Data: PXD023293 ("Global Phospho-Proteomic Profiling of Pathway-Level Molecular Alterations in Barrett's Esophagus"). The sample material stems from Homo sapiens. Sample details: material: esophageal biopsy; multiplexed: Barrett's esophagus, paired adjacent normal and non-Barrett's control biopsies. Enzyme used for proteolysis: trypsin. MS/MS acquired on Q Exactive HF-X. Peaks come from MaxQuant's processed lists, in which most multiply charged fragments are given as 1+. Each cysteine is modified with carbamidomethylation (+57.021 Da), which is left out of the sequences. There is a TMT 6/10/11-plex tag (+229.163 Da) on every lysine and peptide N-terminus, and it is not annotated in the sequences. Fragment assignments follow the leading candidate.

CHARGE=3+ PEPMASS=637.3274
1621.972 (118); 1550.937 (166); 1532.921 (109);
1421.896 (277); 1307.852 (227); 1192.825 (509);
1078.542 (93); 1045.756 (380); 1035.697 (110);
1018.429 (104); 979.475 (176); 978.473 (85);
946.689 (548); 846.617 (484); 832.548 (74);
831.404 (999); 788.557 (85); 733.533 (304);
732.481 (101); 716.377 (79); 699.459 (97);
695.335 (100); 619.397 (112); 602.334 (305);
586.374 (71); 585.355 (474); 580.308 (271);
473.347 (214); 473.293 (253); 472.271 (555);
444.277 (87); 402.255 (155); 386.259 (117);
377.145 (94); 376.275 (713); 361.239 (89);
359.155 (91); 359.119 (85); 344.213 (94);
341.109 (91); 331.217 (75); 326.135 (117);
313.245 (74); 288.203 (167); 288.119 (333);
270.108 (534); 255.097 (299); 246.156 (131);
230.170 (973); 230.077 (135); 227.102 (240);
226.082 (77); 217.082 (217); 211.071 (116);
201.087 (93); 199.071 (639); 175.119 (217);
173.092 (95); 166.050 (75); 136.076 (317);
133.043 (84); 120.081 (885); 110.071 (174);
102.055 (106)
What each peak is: 102.055 immonium E | 133.043 immonium C(cam) | 136.076 immonium Y | 175.119 y1 | 230.170 intact tag | 288.203 y2 | 344.213 b1 | 444.277 a2 | 472.271 b2 | 580.308 y4 | 585.355 b3 | 695.335 y5 | 1018.429 y7
Best candidate: NQLPPICYN[Deamidated]YEIR
Probability: 99%
Other candidates: none found
Modified residues: deamidation on N9
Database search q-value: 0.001
Protein match: Mucin-5AC (MUC5AC, P98088)
Organism: Homo sapiens